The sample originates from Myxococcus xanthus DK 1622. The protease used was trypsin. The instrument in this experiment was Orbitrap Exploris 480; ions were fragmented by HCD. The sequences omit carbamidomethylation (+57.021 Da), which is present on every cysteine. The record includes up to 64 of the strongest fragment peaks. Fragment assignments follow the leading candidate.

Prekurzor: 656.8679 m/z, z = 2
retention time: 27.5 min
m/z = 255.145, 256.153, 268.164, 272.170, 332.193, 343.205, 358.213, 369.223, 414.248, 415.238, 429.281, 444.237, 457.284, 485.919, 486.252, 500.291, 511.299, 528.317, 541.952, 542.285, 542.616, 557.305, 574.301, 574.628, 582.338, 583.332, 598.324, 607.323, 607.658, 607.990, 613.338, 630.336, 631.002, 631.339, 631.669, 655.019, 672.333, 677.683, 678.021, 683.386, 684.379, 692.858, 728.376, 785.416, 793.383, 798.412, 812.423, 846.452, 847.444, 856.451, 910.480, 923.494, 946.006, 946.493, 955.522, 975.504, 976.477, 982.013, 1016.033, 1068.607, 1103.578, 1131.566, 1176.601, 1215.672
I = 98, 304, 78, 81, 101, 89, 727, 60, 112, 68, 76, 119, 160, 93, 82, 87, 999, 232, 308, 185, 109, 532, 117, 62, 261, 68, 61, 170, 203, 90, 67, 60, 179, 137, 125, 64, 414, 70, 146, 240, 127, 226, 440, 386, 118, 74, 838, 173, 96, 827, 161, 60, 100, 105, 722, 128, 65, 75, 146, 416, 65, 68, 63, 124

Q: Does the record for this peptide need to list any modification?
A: Nope.

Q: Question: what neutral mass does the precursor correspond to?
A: A neutral mass of 1311.721 Da follows from (m/z − 1.00728) × 2.

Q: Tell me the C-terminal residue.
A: Lysine (K).

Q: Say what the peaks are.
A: y10 at 856.45 | b3 at 358.21 | y11 at 955.52 | y7 at 557.31 | y12 at 1068.61 | y8 at 672.33 | y9 at 785.42 | b5 at 528.32 | b4 at 457.28 | y13 at 1215.67 | y4 at 332.19

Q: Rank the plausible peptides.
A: PFIVAIDGPAGAGK, secure, 99%